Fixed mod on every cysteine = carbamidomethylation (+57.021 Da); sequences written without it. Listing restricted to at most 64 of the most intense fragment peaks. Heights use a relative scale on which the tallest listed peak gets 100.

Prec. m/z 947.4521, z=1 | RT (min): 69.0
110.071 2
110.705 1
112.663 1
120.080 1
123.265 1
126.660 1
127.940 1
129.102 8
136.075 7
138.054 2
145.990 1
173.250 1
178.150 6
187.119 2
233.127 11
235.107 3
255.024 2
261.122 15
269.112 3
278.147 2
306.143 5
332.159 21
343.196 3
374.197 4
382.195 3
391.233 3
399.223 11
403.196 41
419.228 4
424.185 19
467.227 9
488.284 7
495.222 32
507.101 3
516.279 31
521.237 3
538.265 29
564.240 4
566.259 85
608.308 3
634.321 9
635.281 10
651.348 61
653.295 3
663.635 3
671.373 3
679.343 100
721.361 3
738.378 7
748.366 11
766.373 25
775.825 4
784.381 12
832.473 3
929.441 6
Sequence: YPYAAISY
Probability: 0.99
Molecular formula: C47H62N8O13; Mass error: +1.3 ppm; Cleavages seen: 7 of 7; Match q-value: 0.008; Source protein: Exostosin-2 (EXT2, Q93063); Stretches of unproven order: none
Fragment annotation:
269.112	y2
382.195	y3
784.381	y7
261.122	b2
424.185	b3
495.222	b4
566.259	b5
679.343	b6
766.373	b7
748.366	b7-H2O
233.127	a2
467.227	a4
538.265	a5
651.348	a6
738.378	a7
929.441	precursor-H2O
235.107	int YA
306.143	int YAA
332.159	int PYA
343.196	int AAIS
403.196	int PYAA
419.228	int YAAI
516.279	int PYAAI
136.075	Y immonium

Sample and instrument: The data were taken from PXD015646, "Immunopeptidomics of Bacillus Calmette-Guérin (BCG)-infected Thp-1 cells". Conditions of this sample: organism: Homo sapiens infected with Mycobacterium bovis BCG; strain: THP-1; material: macrophage-like cells (PMA-differentiated); treatment: infection with BCG-GFP; extract: HLA class I-bound peptides (W6/32 immunoprecipitation); fraction: pooled even HPLC fractions. Was there a digestion step? No, the peptides were measured without protease treatment. The instrument in this experiment was Orbitrap Fusion Lumos.